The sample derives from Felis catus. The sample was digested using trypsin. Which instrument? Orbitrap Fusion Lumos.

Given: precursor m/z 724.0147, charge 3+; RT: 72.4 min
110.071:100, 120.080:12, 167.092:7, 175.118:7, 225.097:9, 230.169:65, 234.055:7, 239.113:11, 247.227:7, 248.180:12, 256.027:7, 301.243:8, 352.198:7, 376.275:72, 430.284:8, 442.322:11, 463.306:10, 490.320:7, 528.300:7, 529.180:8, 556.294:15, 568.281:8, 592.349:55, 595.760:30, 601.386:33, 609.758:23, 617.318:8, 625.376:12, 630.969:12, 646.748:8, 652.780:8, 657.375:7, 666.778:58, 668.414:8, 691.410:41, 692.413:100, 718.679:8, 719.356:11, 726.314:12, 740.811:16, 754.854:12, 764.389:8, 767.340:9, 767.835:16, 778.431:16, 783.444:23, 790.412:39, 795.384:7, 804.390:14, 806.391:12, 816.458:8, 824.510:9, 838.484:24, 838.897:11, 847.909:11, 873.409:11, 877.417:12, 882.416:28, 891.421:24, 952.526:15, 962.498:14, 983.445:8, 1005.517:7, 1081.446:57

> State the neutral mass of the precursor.
That works out to 2169.022 Da: (m/z − 1.00728) × 3.

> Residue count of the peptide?
Its length is 13 residues.

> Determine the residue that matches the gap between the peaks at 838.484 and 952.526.
Measured gap 114.042 versus residue mass 114.043: a match to asparagine (N).

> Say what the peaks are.
immonium H (110.071), immonium F (120.080), whole tag (230.169), y1 (376.275), a2 (528.300), b2 (556.294), y3 (592.349), b7++ (609.758), b8++ (666.778), y4 (691.410), b3 (719.356), b4 (806.391), y5 (838.484), y6 (952.526), b6 (1081.446)

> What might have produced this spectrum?
(+229.16)-YYYSC(+57.02)DHNFVTDK(+229.16)
Probability: 99%
Also possible: nothing close

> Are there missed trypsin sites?
No missed cleavages.